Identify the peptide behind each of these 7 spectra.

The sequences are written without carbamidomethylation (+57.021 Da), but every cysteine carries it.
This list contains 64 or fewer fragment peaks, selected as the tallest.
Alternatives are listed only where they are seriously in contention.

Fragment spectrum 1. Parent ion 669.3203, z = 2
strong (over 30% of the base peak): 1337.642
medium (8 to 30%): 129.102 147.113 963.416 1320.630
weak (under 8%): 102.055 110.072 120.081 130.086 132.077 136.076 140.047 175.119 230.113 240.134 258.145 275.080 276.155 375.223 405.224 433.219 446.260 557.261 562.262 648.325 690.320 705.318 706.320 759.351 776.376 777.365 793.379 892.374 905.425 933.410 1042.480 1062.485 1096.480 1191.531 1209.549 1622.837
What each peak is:
- y1 +K, 147.113
- y2 +E, 276.155
- y3 +V, 375.223
- y4 +A, 446.260
- y6 +SD, 648.325
- y7 +Q, 776.376
- y8 +E, 905.425
- y9 +H, 1042.480
- y10++ +A, 557.261
- b4, 433.219
- b5 +E, 562.262
- b6 +Q, 690.320
- b8 +SD, 892.374
- b9 +A, 963.416
- b10 +V, 1062.485
- b11 +E, 1191.531
- y1-H2O, 129.102
- y1-NH3, 130.086
- y2-H2O, 258.145
- y10-NH3, 1096.480
- a4, 405.224
- imm. E, 102.055
- imm. H, 110.072
Suggested sequence: [Gln->pyro-Glu]-QLAHEQSDAVEK, high, 99%
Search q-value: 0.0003

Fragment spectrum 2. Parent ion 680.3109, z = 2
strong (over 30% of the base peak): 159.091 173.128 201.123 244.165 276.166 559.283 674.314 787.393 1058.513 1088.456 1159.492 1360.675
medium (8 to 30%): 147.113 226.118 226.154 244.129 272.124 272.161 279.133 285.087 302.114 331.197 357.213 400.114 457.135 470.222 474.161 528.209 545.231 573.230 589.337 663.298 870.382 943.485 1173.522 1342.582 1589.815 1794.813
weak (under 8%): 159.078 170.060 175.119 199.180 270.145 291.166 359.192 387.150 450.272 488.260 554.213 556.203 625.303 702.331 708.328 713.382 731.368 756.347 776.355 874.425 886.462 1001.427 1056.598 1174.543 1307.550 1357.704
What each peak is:
- y1 +K, 147.113
- y2 +P, 244.165
- y3 +S, 331.197
- y5 +MY, 625.303
- y6 +M, 756.347
- y7 +N, 870.382
- y8 +M, 1001.427
- y9 +S, 1088.456
- y10 +A, 1159.492
- b2 +SL, 201.123
- b3 +A, 272.161
- b4 +S, 359.192
- y2-H2O, 226.154
- a2, 173.128
Suggested sequence: SLASMNMMYSPK, high, 99%
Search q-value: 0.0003

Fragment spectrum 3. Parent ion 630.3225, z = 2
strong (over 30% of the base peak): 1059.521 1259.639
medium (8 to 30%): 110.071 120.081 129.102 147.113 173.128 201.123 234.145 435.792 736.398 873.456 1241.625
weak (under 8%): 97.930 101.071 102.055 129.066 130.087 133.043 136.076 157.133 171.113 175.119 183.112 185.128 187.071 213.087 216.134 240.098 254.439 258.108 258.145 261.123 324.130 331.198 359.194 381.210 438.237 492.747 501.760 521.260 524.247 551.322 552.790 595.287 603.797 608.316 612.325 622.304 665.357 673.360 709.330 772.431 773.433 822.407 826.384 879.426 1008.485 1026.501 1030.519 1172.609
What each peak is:
- y1 +K, 147.113
- y2 +S, 234.145
- y3 +F, 381.210
- y4 +G, 438.237
- y5 +I, 551.322
- y6 +N, 665.357
- y7 +A, 736.398
- y8 +H, 873.456
- y9++ +E, 501.760
- y10 +G, 1059.521
- y11 +L, 1172.609
- b2 +SL, 201.123
- b3 +G, 258.145
- b5 +EH, 524.247
- b6 +A, 595.287
- b7 +N, 709.330
- b8 +I, 822.407
- b9 +G, 879.426
- b10 +F, 1026.501
- y1-H2O, 129.102
- y1-NH3, 130.087
- y2-H2O, 216.134
- y9-H2O++, 492.747
- y10-H2O++, 521.260
- b2-H2O, 183.112
- b10-H2O, 1008.485
- a2, 173.128
- p, 1259.639
- internal LG, 171.113
- internal GE, 187.071
- internal GEH, 324.130
- imm. E, 102.055
- imm. H, 110.071
- imm. F, 120.081
Suggested sequence: SLGEHANIGFSK, high, 99%
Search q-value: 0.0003

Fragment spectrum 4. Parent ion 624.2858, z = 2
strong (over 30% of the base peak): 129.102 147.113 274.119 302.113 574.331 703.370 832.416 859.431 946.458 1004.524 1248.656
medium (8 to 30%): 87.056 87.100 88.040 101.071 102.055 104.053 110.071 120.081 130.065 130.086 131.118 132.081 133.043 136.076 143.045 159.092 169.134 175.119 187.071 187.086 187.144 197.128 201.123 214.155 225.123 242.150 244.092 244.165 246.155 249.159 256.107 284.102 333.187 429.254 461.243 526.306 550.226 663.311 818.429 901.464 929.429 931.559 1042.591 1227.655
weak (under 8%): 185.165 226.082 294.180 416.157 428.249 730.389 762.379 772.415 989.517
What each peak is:
- y1 +R, 175.119
- y2 +A, 246.155
- y3 +S, 333.187
- y4 +Q, 461.243
- y5 +L, 574.331
- y6 +E, 703.370
- y7 +E, 832.416
- y8 +N, 946.458
- b2 +DW, 302.113
- b3 +N, 416.157
- y8-NH3, 929.429
- b2-H2O, 284.102
- a1, 88.040
- a2, 274.119
- imm. N, 87.056
- imm. Q, 101.071
- imm. E, 102.055
- imm. W, 159.092
Suggested sequence: DWNEELQSAR, high, 99%
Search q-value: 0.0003

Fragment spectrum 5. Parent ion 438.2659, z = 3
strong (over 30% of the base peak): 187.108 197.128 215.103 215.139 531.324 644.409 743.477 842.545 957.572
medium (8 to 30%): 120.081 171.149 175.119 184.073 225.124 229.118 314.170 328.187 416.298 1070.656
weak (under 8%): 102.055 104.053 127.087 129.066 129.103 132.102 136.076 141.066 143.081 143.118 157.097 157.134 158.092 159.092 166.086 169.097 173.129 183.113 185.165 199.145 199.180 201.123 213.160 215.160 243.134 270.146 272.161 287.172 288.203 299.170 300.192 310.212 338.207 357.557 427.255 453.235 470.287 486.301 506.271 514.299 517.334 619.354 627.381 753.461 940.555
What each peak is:
- y1 +R, 175.119
- y2 +I, 288.203
- y3 +K, 416.298
- y4 +D, 531.324
- y5 +L, 644.409
- y6 +V, 743.477
- y7 +V, 842.545
- y8 +D, 957.572
- y9 +I, 1070.656
- y9+++, 357.557
- b2 +EL, 243.134
- y1-NH3, 158.092
- y4-NH3, 514.299
- y5-NH3, 627.381
- y8-NH3, 940.555
- y8-H2O++, 470.287
- b2-H2O, 225.124
- b3-H2O, 338.207
- b4-H2O, 453.235
- a1, 102.055
- a2, 215.139
- internal VV-CO, 171.149
- internal VL-CO, 185.165
- internal DV-CO, 187.108
- internal VV, 199.145
- internal ID-CO, 201.123
- internal VL, 213.160
- internal DV, 215.103
- internal ID, 229.118
- internal DVV, 314.170
- internal IDV, 328.187
- internal IDVV, 427.255
Suggested sequence: ELIDVVLDKIR, high, 99%
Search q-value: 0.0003

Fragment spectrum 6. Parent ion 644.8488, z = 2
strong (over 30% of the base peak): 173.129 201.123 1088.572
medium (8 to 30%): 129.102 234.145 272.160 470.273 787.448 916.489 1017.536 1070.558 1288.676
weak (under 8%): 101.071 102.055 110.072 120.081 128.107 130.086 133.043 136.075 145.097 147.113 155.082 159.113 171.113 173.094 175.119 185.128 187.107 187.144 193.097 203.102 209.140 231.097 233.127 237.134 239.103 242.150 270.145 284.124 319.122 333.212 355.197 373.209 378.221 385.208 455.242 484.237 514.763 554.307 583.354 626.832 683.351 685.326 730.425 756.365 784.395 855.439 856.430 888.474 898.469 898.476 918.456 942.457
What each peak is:
- y1 +K, 147.113
- y2 +S, 234.145
- y3 +V, 333.212
- y4 +H, 470.273
- y5 +L, 583.354
- y6 +F, 730.425
- y7 +G, 787.448
- y8 +E, 916.489
- y9 +T, 1017.536
- y10 +A, 1088.572
- b2 +SI, 201.123
- b3 +A, 272.160
- b4 +T, 373.209
- y1-H2O, 129.102
- y1-NH3, 130.086
- y8-H2O, 898.476
- y10-H2O, 1070.558
- b4-H2O, 355.197
- b5-H2O, 484.237
- a2, 173.129
- internal AT-CO, 145.097
- internal AT-H2O, 155.082
- internal VS-CO, 159.113
- internal AT, 173.094
- internal IA, 185.128
- internal VS, 187.107
- internal TE-CO, 203.102
- internal HV-CO, 209.140
- internal TE, 231.097
- internal HV, 237.134
- internal GFLH, 455.242
- imm. E, 102.055
- imm. H, 110.072
- imm. F, 120.081
Suggested sequence: SIATEGFLHVSK, high, 99%
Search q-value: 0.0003

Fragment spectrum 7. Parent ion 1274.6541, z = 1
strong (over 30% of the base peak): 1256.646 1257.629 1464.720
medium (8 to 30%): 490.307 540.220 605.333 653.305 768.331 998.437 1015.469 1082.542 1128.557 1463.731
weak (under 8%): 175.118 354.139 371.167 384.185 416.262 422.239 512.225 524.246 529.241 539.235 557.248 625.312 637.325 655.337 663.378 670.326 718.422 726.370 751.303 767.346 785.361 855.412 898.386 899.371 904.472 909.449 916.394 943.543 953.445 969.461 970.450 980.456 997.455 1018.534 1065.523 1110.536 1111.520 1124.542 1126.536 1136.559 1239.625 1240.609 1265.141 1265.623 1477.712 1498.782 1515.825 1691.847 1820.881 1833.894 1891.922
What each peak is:
- y4, 490.307
- y5 +D, 605.333
- y6 +I, 718.422
- y8 +NW, 1018.534
- b3 +QQN, 371.167
- b4 +W, 557.248
- b5 +I, 670.326
- b6 +D, 785.361
- b7 +M, 916.394
- b8 +V, 1015.469
- b9 +L, 1128.557
- b5-NH3, 653.305
- b6-H2O, 767.346
- b6-NH3, 768.331
- b7-H2O, 898.386
- b7-NH3, 899.371
- b8-H2O, 997.455
- b8-NH3, 998.437
- b9-H2O, 1110.536
- b9-NH3, 1111.520
- p-H2O, 1256.646
- p-NH3, 1257.629
- internal NWID, 529.241
Suggested sequence: QQNWIDMVLK, high, 99%
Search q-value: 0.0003

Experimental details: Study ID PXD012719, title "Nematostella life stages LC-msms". Sample: Nematostella vectensis. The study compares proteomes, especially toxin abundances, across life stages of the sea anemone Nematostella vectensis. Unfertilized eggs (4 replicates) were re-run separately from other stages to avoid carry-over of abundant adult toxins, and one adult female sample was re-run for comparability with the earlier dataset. Digestion: trypsin. MS used: Q Exactive. Peaks come from MaxQuant's processed lists, in which most multiply charged fragments are given as 1+.